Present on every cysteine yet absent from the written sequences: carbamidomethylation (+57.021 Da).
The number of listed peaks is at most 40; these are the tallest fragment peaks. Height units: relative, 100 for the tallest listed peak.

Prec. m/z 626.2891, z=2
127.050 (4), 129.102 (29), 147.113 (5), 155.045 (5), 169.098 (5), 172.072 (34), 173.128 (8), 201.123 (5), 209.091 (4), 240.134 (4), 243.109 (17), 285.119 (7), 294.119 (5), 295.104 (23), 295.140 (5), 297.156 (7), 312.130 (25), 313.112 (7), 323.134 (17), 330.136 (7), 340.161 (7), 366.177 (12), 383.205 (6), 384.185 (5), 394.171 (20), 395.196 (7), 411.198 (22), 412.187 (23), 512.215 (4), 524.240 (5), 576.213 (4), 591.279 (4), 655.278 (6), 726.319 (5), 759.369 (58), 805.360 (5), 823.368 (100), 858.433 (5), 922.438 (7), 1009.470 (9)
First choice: GNASVPAMEM[+15.9949]TK
Confidence: 99%
Intensity explained: 73%
Neutral mass: 1250.564 Da
Order taken from the database: G1-N2, M10-T11
Fragment assignments: y1+ 147.113, y3+ 395.196, y4+ 524.240, y5+ 655.278, y6+ 726.319, y7+ 823.368, y7++ 412.187, y8+ 922.438, y9+ 1009.470, b2+ 172.072, b3+ 243.109, b4+ 330.136, y1-H2O+ 129.102, y5-CH4SO+ 591.279, y7-CH4SO+ 759.369, y7-H2O+ 805.360, y8-CH4SO+ 858.433, b2-NH3+ 155.045, b4-H2O+ 312.130, b4-NH3+ 313.112, b5-H2O+ 411.198, internal PA 169.098, internal PAMEM[+15.9949] 576.213

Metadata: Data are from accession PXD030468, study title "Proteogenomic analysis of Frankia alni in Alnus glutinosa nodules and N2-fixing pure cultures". Sample conditions: organism: Frankia alni; strain: ACN14a. Enzymatic digestion was performed using trypsin. Which instrument? Q Exactive HF.